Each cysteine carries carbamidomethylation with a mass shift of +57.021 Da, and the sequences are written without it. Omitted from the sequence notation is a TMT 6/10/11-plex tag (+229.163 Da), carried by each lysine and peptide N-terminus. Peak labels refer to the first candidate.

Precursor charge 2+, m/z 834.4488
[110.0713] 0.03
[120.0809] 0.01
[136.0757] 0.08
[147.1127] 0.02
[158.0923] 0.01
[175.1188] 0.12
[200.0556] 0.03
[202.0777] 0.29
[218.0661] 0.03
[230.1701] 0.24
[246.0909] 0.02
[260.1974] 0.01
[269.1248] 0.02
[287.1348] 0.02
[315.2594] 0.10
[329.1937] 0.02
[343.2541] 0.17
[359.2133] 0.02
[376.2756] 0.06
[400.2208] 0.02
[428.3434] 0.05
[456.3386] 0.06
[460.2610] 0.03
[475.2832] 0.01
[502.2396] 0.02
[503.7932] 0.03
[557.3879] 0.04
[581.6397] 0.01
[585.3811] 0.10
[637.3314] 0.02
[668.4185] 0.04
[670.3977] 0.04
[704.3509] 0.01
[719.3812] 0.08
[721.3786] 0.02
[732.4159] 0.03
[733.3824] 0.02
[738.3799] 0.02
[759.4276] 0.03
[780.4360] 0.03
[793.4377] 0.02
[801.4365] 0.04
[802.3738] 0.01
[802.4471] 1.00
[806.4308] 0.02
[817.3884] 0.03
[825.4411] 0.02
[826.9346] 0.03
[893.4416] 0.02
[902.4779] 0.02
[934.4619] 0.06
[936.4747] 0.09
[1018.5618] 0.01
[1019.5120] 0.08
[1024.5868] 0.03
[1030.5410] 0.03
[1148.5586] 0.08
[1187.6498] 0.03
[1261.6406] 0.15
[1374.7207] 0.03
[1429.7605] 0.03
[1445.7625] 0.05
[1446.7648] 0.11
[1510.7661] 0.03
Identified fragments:
p-CH4SO++	802.45
intact tag	230.17
b1	343.25
y11-CH4SO	1261.64
y1	175.12
a1	315.26
b3	585.38
y8	936.47
y10-CH4SO	1148.56
imm(Y)	136.08
y9-CH4SO	1019.51
b2	456.34
a2	428.34
b4-CH4SO	668.42
a3	557.39
b4	732.42
b8-CH4SO	1024.59
b9-CH4SO	1187.65
y6	738.38
y5	637.33
y2-NH3	287.13
y3-NH3	400.22
p-H2O++	825.44
y1-NH3	158.09
Putative IDs: {"IIEM[Oxidation]PTTGYIER": "confident"}
PTMs: oxidation on M4 | Chemical formula: C71[13C]4H123N16[15N]O23S | Matched intensity: 64% | Backbone bonds with an ion: 7 of 11 | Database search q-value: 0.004 | Observed mass: 1666.883 Da | Stretches of unproven order: P5-T6, G8-E11

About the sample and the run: Taxonomy: Chryseobacterium sp. P567. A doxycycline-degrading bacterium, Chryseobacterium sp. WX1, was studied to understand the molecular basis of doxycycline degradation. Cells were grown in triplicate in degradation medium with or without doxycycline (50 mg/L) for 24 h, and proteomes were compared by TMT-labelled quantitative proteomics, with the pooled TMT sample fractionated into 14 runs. Sample conditions: strain: WX1; material: cells; time: 24 h; medium: doxycycline degradation medium. Protease: trypsin. Instrument = Orbitrap Exploris 480; fragmentation = HCD.